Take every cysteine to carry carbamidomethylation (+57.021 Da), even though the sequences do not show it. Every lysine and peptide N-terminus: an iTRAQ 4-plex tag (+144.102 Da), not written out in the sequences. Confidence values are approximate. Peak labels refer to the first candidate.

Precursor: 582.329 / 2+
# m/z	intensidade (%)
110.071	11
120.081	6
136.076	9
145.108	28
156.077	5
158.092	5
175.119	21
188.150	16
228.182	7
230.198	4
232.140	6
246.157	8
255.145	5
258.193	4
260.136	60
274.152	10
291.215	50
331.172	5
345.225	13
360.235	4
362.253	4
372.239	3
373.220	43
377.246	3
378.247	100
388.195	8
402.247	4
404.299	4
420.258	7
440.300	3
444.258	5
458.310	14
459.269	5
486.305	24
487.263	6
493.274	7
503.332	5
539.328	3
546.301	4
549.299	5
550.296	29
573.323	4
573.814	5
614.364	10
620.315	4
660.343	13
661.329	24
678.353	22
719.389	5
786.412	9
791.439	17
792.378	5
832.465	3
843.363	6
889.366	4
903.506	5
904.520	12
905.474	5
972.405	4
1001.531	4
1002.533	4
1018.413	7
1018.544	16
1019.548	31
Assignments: 291.215 y1, 378.247 y2, 493.274 y3, 550.296 y4, 678.353 y5, 791.439 y6, 904.520 y7, 260.136 b1, 373.220 b2, 486.305 b3, 614.364 b4, 786.412 b6, 360.235 y2-H2O, 660.343 y5-H2O, 661.329 y5-NH3, 232.140 a1, 345.225 a2, 458.310 a3, 573.323 prec-H2O 2+, 573.814 prec-NH3 2+, 145.108 whole tag
What it could be:
1. DLLQGDSK - very high, 99%
Mods: only the fixed ones
Chemical formula: C44[13C]6H86N12[15N]2O17
Calculated monoisotopic mass: 1162.6437 Da
Intensity explained: 63%
Bonds covered: 7 of 7
Protein's organism: Mus musculus
Precursor neutral mass: 1162.643 Da
Order not shown by the fragments: none

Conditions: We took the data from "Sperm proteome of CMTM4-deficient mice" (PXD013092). The sample was sourced from Mus musculus. Sample conditions: material: sperm; itraq mix: Cmtm4 knockout and wild type. The protease used was trypsin. Source instrument: Q Exactive.